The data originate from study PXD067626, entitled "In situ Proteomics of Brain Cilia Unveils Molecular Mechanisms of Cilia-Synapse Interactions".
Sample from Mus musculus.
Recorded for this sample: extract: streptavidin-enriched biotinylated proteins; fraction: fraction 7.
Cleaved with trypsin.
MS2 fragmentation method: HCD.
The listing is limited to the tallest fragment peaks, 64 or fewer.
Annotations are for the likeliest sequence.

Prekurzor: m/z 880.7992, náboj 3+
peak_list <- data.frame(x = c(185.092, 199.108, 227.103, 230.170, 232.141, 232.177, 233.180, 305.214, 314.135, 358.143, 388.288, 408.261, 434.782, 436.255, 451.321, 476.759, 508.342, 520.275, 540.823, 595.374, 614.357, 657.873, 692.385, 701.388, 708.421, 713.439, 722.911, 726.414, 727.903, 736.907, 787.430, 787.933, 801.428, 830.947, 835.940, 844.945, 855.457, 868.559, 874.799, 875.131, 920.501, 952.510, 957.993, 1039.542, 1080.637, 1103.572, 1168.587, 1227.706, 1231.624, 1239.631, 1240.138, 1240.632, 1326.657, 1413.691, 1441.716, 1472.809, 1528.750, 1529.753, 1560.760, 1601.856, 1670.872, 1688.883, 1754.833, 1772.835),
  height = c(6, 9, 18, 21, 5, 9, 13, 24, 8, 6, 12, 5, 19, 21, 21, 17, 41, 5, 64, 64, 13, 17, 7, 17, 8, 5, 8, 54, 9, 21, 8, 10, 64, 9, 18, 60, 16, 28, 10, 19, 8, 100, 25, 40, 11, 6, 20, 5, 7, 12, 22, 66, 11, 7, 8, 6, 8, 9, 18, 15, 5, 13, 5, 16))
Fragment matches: y1 = 451.321, y2 = 508.342, y3 = 595.374, y4 = 726.414, y5 = 855.457, y6 = 952.510, y6++ = 476.759, y7 = 1039.542, y7++ = 520.275, y8 = 1168.587, y9 = 1239.631, y10 = 1326.657, y11 = 1413.691, y12 = 1560.760, y14 = 1772.835, b1 = 436.255, b2 = 868.559, b2++ = 434.782, b4 = 1080.637, b4++ = 540.823, b5 = 1227.706, b5++ = 614.357, b6++ = 657.873, b7++ = 701.388, b8 = 1472.809, b8++ = 736.907, b9 = 1601.856, b9++ = 801.428, b10 = 1688.883, b10++ = 844.945, b12++ = 957.993, y14-H2O = 1754.833, b7-H2O++ = 692.385, b8-H2O++ = 727.903, b10-H2O = 1670.872, b10-H2O++ = 835.940, a1 = 408.261, precursor-H2O+++ = 874.799, precursor-NH3+++ = 875.131, internal-SP = 185.092, internal-PE-CO = 199.108, internal-PE = 227.103, internal-ESP = 314.135, internal-PEM = 358.143, tag ion = 305.214
Candidate peptides:
  (tmtpro)-MK(tmtpro)PDFSSAESPEMSGK(tmtpro)	99%
Modified residues: a TMTpro tag on the N-terminus, a TMTpro tag on K2 and a TMTpro tag on K16 | Chemical formula: C96[13C]21H189N21[15N]6O36S2 | Share of listed intensity explained: 80% | Bonds covered: 14 of 15 | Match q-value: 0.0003 | Protein's organism: Mus musculus | Measured neutral mass: 2639.376 Da